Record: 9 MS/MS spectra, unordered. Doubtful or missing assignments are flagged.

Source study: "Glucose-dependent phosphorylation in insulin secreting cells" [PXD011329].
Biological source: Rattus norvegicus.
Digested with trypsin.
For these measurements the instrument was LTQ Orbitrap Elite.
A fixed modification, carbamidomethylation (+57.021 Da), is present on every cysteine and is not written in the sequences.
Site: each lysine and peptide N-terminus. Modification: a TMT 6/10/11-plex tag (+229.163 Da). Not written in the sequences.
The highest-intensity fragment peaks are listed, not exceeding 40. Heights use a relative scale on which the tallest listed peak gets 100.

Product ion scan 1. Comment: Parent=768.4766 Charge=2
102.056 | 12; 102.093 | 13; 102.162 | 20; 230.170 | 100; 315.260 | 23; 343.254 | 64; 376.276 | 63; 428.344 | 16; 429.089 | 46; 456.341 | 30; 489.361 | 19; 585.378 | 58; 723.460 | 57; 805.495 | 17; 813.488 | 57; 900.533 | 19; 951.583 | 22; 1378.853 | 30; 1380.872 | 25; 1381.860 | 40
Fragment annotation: 230.17: whole tag | 343.25: b1 | 376.28: y1 | 585.38: b3 | 723.46: y4 | 813.49: b5 | 456.34: b2 | 315.26: a1 | 951.58: y6 | 900.53: b6 | 489.36: y2 | 428.34: a2 | 102.06: immonium E
Assignment: LLELDSFLK
Confidence in the match: confident, 99%
Elemental formula: C67[13C]8H124N12[15N]2O19
Mass error: +0.7 ppm
Matched intensity: 74%

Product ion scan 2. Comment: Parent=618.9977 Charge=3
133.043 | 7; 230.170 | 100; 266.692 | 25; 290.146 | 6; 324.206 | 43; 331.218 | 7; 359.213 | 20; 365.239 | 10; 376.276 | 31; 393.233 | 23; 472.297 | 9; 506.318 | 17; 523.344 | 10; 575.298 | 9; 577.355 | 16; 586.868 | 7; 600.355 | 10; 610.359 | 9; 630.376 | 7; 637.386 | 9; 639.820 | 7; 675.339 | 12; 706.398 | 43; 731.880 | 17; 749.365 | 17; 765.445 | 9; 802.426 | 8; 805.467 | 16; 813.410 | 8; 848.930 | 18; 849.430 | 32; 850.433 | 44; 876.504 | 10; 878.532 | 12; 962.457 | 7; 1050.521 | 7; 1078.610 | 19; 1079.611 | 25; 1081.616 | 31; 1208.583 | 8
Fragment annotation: 230.17: whole tag | 324.21: y3++ | 706.40: b4 | 376.28: y1 | 266.69: y2++ | 393.23: b1 | 506.32: b2 | 731.88: y11++ | 805.47: b5 | 577.36: b3 | 675.34: y10++ | 876.50: b6 | 365.24: a1 | 575.30: y8++ | 802.43: y5-NH3 | 1208.58: b9 | 1050.52: y7 | 962.46: y6-NH3 | 630.38: y3-NH3 | 133.04: immonium C(cam) | 639.82: y9++
Assignment: YLAEVACGDDRK
Confidence in the match: confident, 99%
Elemental formula: C74[13C]8H133N19[15N]2O25S
Mass error: +0.1 ppm
Matched intensity: 58%
Source protein: 14-3-3 protein theta (Ywhaq, P68255)
Residues: 128-139
Organism: Rattus norvegicus

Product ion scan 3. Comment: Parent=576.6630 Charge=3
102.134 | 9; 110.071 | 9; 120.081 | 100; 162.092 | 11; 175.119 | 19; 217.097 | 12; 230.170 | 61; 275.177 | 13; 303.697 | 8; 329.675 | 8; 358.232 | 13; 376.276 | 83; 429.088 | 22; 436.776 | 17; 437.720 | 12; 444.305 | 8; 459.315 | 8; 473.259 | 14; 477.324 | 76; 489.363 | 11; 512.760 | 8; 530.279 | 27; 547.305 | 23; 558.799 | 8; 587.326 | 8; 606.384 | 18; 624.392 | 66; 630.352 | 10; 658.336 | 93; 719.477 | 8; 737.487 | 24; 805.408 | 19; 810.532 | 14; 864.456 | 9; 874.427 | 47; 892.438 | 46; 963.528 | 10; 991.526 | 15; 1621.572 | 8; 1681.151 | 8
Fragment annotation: 120.08: immonium F | 658.34: b4 | 376.28: y1 | 477.32: y2 | 624.39: y3 | 230.17: whole tag | 874.43: b6-H2O | 892.44: b6 | 530.28: b3 | 737.49: y4 | 805.41: b5 | 606.38: y3-H2O | 473.26: b2 | 358.23: b1 | 719.48: y4-H2O | 303.70: y3-H2O++ | 459.32: y2-H2O
Assignment: QDGQFSVLFTK
Confidence in the match: confident, 99%
Elemental formula: C74[13C]8H128N16[15N]2O22
Mass error: +0.7 ppm
Matched intensity: 72%
Source protein: Alpha-2-HS-glycoprotein (AHSG, P12763)
Residues: 121-131
Organism: Bos taurus

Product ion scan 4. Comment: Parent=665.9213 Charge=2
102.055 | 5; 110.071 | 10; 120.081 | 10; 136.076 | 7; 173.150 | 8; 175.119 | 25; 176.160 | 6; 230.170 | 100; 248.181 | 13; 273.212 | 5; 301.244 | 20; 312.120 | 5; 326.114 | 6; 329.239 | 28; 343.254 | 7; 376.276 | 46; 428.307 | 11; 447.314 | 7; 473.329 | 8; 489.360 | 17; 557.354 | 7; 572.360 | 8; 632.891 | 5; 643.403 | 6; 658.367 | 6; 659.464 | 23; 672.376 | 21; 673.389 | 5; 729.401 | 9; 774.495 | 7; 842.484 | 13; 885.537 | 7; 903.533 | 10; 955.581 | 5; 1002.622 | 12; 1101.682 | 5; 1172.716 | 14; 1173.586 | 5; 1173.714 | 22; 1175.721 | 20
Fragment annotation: 230.17: whole tag | 376.28: y1 | 329.24: b1 | 659.46: y4 | 672.38: b4 | 301.24: a1 | 489.36: y2 | 842.48: b6 | 428.31: b2 | 903.53: y6 | 729.40: b5 | 774.50: y5 | 557.35: b3 | 102.06: immonium E
Assignment: VVEDGILK
Confidence in the match: confident, 99%
Elemental formula: C55[13C]8H109N11[15N]2O17
Mass error: +0.5 ppm
Matched intensity: 57%
Source protein: Catenin alpha-1 (Ctnna1, Q5U302)
Residues: 170-177
Organism: Rattus norvegicus

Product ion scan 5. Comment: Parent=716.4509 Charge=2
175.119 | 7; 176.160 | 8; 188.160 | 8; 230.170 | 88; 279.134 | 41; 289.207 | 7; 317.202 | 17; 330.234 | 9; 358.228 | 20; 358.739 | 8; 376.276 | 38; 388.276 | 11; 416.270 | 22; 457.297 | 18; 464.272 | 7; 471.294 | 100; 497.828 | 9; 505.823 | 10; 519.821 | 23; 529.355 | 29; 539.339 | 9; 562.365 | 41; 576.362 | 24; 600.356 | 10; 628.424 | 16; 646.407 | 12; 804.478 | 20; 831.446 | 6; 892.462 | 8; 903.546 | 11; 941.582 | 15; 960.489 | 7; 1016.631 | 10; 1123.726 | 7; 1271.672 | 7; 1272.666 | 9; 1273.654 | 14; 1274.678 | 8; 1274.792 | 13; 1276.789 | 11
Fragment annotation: 230.17: whole tag | 376.28: y1 | 529.36: b3 | 416.27: b2 | 804.48: y6 | 317.20: b1 | 628.42: b4 | 646.41: y4 | 388.28: a2 | 903.55: y7 | 1016.63: y8 | 289.21: a1
Assignment: SVLVSAGNVK
Confidence in the match: confident, 99%
Elemental formula: C58[13C]8H116N14[15N]2O18
Mass error: +0.7 ppm
Matched intensity: 38%

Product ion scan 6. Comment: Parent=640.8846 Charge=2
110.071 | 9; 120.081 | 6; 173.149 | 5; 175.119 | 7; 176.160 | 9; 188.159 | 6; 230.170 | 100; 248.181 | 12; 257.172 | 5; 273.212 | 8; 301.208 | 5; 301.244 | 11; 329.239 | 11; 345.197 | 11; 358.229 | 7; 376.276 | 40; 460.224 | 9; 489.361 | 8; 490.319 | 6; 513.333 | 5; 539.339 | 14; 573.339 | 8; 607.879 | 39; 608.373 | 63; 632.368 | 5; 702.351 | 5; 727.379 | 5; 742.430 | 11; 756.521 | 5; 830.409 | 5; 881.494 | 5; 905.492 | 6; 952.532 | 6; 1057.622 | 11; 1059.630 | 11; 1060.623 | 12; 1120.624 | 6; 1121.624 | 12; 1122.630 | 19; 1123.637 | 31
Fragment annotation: 230.17: whole tag | 376.28: y1 | 489.36: y2 | 358.23: b1 | 120.08: immonium F | 905.49: b6 | 632.37: p-NH3++
Assignment: QEASFLK
Confidence in the match: tentative, 50%

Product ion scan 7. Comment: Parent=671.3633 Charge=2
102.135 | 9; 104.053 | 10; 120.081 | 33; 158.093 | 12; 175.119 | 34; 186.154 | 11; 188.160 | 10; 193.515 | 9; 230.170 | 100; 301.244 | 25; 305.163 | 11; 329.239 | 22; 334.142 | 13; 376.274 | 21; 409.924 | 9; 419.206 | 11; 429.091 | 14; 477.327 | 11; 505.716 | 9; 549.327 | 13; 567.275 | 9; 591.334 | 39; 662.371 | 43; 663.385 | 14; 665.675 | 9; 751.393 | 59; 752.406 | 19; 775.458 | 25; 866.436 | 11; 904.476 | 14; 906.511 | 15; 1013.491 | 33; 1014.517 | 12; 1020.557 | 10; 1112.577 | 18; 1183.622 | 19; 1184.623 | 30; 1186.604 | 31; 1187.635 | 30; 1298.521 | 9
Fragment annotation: 230.17: whole tag | 751.39: y6 | 662.37: b4 | 591.33: b3 | 175.12: y1 | 1013.49: y8 | 120.08: immonium F | 301.24: a1 | 775.46: b5 | 329.24: b1 | 906.51: b6 | 334.14: int FDA | 158.09: y1-NH3 | 866.44: y7 | 305.16: y2-NH3 | 419.21: y3-NH3 | 104.05: immonium M | 1020.56: b7 | 567.28: y4
Assignment: VFDAIMNFR
Confidence in the match: confident, 99%
Elemental formula: C59[13C]4H97N14[15N]O15S
Mass error: +0.5 ppm
Matched intensity: 62%
Source protein: Elongation factor 2 (Eef2, P05197)
Residues: 300-308
Organism: Rattus norvegicus

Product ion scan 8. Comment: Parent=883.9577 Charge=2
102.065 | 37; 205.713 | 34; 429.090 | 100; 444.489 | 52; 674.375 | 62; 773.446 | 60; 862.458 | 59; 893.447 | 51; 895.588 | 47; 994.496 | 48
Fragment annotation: 674.38: b5 | 773.45: b6 | 893.45: y9 | 994.50: y10
Assignment: SQSAAVTPSSTTSSAR
Confidence in the match: tentative, 60%

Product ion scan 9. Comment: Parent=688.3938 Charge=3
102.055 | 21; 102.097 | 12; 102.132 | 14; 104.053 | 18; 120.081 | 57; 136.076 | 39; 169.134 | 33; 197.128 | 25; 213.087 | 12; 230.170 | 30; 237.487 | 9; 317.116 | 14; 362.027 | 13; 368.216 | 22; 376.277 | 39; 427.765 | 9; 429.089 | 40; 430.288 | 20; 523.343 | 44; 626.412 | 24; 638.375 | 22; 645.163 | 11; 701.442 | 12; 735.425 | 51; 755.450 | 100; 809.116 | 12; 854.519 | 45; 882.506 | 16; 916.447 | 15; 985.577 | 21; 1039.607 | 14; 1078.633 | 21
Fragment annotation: 755.45: b5 | 120.08: immonium F | 735.43: y4 | 854.52: b6 | 523.34: y2 | 376.28: y1 | 169.13: int PV-CO | 230.17: whole tag | 197.13: int PV | 626.41: b4 | 368.22: y4++ | 638.38: y3 | 985.58: b7 | 1078.63: y7 | 102.06: immonium E | 430.29: b2 | 104.05: immonium M | 882.51: y5 | 213.09: int PD
Assignment: VTPVEVMPVFPDFK
Confidence in the match: confident, 99%
Elemental formula: C93[13C]8H157N17[15N]2O24S
Mass error: +0.8 ppm
Matched intensity: 74%
Source protein: RNA polymerase II-associated factor 1 homolog (Paf1, Q4V886)
Residues: 199-212
Organism: Rattus norvegicus